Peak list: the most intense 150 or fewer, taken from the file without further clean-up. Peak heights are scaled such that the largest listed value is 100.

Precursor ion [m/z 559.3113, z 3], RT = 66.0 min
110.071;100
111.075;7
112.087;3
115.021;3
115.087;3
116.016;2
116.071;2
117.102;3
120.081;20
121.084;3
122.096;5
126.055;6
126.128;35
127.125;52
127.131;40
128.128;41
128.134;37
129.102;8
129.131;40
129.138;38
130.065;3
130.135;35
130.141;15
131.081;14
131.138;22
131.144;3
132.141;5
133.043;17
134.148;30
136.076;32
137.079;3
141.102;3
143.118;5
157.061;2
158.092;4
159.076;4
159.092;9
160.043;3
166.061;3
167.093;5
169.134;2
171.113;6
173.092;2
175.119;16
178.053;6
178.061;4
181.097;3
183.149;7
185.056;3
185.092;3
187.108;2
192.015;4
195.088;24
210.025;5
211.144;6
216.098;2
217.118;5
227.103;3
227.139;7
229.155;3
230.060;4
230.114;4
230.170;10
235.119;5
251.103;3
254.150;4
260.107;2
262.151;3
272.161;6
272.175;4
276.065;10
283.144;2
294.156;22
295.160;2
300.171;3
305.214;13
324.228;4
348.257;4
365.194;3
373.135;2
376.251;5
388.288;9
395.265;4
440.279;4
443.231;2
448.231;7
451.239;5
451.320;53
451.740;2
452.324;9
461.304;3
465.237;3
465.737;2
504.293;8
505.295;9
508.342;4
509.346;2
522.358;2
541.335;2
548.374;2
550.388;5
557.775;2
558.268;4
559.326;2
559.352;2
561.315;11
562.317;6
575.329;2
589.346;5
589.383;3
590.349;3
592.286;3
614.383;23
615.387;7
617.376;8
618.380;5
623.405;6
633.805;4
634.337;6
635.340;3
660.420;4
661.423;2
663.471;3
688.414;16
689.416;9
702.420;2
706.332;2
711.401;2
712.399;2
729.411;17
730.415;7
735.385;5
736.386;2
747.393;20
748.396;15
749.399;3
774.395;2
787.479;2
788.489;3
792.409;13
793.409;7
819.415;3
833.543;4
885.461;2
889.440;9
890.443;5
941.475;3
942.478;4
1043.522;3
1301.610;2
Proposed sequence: GHVPLIAVC(cam)DYK(tmtpro)
Estimated probability: 99%
Close rivals: none in contention
Monoisotopic mass: 1674.9088 Da
Precursor error: +1.9 ppm
Share of listed intensity explained: 65%
Backbone bonds with an ion: 9 of 11
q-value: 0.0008
Protein: Plectin (Plec, Q9QXS1)
Organism: Mus musculus
Residues whose order the peaks leave open: G1-H2, P4-L5
What each peak is:
y1 451.320
y2 614.383
y3 729.411
y4 889.440
b2 195.088
b3 294.156
b5 504.293
b6 617.376
b7 688.414
b8 787.479
y3-H2O 711.401
a2 167.093
a6 589.383
a7 660.420
internal-AV-CO 143.118
internal-AV 171.113
internal-PL-CO 183.149
internal-PL 211.144
internal-VC(cam) 260.107
internal-C(cam)D 276.065
internal-PLI 324.228
internal-PLIA 395.265
imm H 110.071
imm C(cam) 133.043
imm Y 136.076
intact tag 305.214
tag reporter 126.128
tag reporter 127.125
tag reporter 127.131
tag reporter 128.128
tag reporter 128.134
tag reporter 129.131
tag reporter 129.138
tag reporter 130.135
tag reporter 130.141
tag reporter 131.138
tag reporter 131.144
tag reporter 132.141
tag reporter 134.148
imm H iso1 111.075
imm Y iso1 137.079
b3 iso1 295.160
y1 iso1 452.324
y2 iso1 615.387
b6 iso1 618.380
a7 iso1 661.423
b7 iso1 689.416
y3 iso1 730.415
y4 iso1 890.443

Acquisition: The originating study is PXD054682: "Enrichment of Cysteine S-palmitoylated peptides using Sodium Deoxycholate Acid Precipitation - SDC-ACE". Species listed for the study: Acyrthosiphon pisum and Mus musculus. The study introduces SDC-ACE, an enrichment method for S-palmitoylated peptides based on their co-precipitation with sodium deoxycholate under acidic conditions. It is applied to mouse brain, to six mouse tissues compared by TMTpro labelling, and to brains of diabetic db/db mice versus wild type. Experimental condition: material: tissue membrane protein fraction (pooled TMT mix of six tissues); tmt channels: kidney, heart, brain, liver, brown adipose tissue, white adipose tissue (2 replicates each), tissue mixture; extract: SDC-ACE enriched de-palmitoylated peptides; method: TMTpro labelling, high pH RP fractionation, Orbitrap Exploris 480, HCD; fraction: high pH fraction 04. Proteolysis: trypsin. Frag. method: HCD.